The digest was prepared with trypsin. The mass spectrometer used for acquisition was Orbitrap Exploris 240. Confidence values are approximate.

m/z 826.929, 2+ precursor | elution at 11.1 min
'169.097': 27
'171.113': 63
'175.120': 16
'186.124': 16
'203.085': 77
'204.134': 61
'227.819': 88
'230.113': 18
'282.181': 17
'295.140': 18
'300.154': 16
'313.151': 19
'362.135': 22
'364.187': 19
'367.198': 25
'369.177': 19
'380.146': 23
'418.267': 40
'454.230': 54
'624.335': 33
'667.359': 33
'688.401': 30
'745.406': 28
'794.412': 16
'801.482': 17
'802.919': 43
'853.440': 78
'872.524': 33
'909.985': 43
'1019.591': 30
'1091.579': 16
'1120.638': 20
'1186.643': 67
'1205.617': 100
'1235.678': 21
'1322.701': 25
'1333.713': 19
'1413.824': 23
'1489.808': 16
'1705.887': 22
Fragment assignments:
204.134,y2
418.267,y4
872.524,y9
1019.591,y10
688.401,y7
1322.701,y13
1235.678,y12
1120.638,y11
313.151,b4-H2O
230.113,b3
801.482,y8
186.124,y2-H2O
Top hit: AGTTSDTFAINGVTIGK (confidence 99%)
Chemical formula: C71H117N19O26
Matched intensity: 24%
Cleavages seen: 10 of 16
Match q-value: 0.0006
Measured neutral mass: 1651.843 Da
Order taken from the database: A1-T3, N11-V13, T14-I15, G16-K17
Looks chimeric with: AVESYLITNGVKPNQLEAVSYGK/3 at m/z 827.44, with b2 171.113, b3 300.154, y3 367.198, y4 454.230, y6 624.335, y11 1205.617, y12 1333.713, y14 1489.808